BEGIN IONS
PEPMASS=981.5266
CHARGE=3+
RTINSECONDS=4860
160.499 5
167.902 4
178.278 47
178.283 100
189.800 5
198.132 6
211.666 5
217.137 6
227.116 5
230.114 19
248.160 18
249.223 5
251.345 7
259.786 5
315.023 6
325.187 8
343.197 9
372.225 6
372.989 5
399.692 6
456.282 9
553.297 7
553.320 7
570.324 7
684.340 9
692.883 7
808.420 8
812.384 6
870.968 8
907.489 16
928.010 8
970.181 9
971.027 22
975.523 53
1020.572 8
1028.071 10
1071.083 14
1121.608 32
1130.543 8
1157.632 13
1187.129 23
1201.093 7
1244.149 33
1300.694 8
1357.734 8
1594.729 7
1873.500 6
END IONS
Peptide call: QTLLNMTSLSINEINIHIVGIQFDTK (near certain)
Mods: none
Chemical formula: C130H216N34O41S
Calculated monoisotopic mass: 2941.5583 Da
Bond coverage: 14 of 25
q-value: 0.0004
Protein's organism: Bacillus subtilis
Precursor neutral mass: 2941.558 Da
Residues the ladder does not order: Q1-T2, S8-L9, S10-I11, N12-I14, N15-I16, G20-D24, T25-K26
Labelled peaks:
248.160,y2+
808.420,y7+
907.489,y8+
1020.572,y9+
1157.632,y10+
692.883,y12++
870.968,y15++
971.027,y17++
1071.083,y19++
1121.608,y20++
1187.129,y21++
1244.149,y22++
1300.694,y23++
230.114,b2+
343.197,b3+
456.282,b4+
570.324,b5+
325.187,b3-H2O+
553.297,b5-NH3+
684.340,b6-NH3+
975.523,prec-H2O+++

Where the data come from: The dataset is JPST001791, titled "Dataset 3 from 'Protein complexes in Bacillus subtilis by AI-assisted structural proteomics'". Organism: Bacillus subtilis subsp. subtilis str. 168. Conditions of this sample: strain: 168; material: cells, soluble proteome; treatment: in-cell crosslinking with DSSO; extract: crosslinked peptides enriched by cation exchange and size exclusion chromatography. The digestion used trypsin. The peptides were measured on Orbitrap Fusion Lumos.